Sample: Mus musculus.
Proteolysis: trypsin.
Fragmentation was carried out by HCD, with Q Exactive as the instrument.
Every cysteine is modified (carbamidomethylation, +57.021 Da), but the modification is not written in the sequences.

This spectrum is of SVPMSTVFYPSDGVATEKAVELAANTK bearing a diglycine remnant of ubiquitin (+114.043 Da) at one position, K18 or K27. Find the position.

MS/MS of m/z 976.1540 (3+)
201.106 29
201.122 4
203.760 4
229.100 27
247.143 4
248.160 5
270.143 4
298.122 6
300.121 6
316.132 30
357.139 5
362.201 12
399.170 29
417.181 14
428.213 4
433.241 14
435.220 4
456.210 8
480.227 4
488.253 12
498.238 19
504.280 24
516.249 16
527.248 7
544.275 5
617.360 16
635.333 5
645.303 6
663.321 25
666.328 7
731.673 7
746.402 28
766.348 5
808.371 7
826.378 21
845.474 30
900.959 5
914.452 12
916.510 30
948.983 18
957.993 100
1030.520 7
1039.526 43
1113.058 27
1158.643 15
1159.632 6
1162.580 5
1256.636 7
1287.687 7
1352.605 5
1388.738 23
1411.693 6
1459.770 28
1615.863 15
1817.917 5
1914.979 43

y7 at 746.402, y8 at 845.474 and y9 at 916.510 will fit K18 but will not fit K27. It sits on K18: SVPMSTVFYPSDGVATEK(+114.04)AVELAANTK.

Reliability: probable, 95%
Peak annotations:
y2 +TK: 248.16
y3 +N: 362.20
y4 +A: 433.24
y5 +A: 504.28
y6 +L: 617.36
y7 +E: 746.40
y8 +V: 845.47
y9 +A: 916.51
y10 +K(+114.04): 1158.64
y11 +E: 1287.69
y12 +T: 1388.74
y13 +A: 1459.77
y15 +GV: 1615.86
y17 +SD: 1817.92
y18 +P: 1914.98
y18++: 957.99
y19++ +Y: 1039.53
y20++ +F: 1113.06
y21++ +V: 1162.58
y23++ +ST: 1256.64
y11-H2O++: 635.33
y17-NH3++: 900.96
y18-H2O++: 948.98
y19-H2O++: 1030.52
y26-NH3++: 1411.69
int. PM-CO: 201.11
int. TV: 201.12
int. PM: 229.10
int. VF: 247.14
int. PMS-H2O: 298.12
int. PSD: 300.12
int. PMS: 316.13
int. PSDG: 357.14
int. PMST: 417.18
int. STVF: 435.22
int. PSDGV: 456.21
int. PMSTV: 516.25
int. PSDGVA: 527.25
int. ATEK(+114.04): 544.28
int. PMSTVF: 663.32